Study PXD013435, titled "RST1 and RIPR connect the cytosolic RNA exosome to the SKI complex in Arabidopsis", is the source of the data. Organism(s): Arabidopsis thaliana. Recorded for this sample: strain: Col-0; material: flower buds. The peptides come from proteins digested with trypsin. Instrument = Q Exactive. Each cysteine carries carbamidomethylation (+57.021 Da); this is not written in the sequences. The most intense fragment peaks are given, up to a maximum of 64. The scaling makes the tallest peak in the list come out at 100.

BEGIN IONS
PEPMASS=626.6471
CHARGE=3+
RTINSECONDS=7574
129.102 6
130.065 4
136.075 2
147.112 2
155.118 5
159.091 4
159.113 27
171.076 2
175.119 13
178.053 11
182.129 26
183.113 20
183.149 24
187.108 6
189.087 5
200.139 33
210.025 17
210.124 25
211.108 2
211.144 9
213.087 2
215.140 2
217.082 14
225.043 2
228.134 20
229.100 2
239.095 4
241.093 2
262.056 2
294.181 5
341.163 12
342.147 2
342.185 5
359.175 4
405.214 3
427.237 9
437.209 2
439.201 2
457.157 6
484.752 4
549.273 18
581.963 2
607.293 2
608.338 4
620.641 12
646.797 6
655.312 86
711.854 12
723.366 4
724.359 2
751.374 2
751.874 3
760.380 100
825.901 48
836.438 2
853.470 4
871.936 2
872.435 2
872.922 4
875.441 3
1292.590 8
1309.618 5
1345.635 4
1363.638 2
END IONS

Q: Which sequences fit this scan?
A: QVMPLPDEDVFRFER
Confidence: 0.99

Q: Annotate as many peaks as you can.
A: 760.380 = y12²⁺, 655.312 = y10²⁺, 825.901 = y13²⁺, 200.139 = a2, 210.124 = b2-H2O, 183.149 = int PL-CO, 228.134 = b2, 549.273 = y8²⁺, 175.119 = y1, 711.854 = y11²⁺, 620.641 = p-H2O³⁺, 341.163 = b3-H2O, 427.237 = y6²⁺, 211.144 = int PL, 1292.590 = y10-NH3, 646.797 = y10-NH3²⁺, 457.157 = int PDED, 1309.618 = y10, 342.185 = int MPL, 853.470 = y6, 484.752 = y7²⁺, 359.175 = b3, 875.441 = y14²⁺, 751.874 = y12-NH3²⁺, 836.438 = y6-NH3, 751.374 = y12-H2O²⁺, 342.147 = b3-NH3, 213.087 = int PD, 229.100 = int MP, 439.201 = b4-NH3, 211.108 = b2-NH3

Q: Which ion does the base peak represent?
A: The peak at m/z 760.380 is y12²⁺: the last 12 residues (PLPDEDVFRFER), charge 2+.

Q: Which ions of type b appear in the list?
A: b2 and b3.